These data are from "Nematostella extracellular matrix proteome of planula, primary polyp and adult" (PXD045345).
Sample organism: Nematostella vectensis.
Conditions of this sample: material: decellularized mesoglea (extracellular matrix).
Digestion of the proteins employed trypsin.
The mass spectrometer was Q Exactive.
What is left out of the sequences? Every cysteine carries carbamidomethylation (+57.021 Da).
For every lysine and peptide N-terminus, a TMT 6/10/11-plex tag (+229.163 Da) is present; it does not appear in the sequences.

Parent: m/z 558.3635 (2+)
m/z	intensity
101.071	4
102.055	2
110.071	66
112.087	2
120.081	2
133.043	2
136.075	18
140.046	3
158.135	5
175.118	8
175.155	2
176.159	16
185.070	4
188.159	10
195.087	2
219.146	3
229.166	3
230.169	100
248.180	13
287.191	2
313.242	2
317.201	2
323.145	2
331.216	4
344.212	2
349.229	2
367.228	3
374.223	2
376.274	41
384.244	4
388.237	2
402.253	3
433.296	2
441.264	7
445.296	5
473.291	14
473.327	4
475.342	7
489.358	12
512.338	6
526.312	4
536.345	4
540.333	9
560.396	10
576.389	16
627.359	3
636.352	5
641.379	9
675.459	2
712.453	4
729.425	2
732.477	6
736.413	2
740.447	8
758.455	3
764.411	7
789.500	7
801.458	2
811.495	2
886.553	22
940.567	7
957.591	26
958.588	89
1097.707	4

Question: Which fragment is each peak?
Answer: y1+ at 376.274; y2+ at 475.342; y3+ at 576.389; y4+ at 675.459; y5+ at 732.477; y6+ at 789.500; b2+ at 384.244; b3+ at 441.264; b4+ at 540.333; b5+ at 641.379; b6+ at 740.447; a4+ at 512.338; a6+ at 712.453; intact tag at 230.169

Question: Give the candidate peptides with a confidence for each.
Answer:
  PGGVTVK - almost certain

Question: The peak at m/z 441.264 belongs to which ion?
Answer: At m/z 441.264: b3+, corresponding to the first 3 residues (PGG), charge 1+.

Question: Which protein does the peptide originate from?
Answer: 40S ribosomal protein S19 (NEMVEDRAFT_v1g172396, A7SN77), residues 2 to 8.

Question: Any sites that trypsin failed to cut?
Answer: No.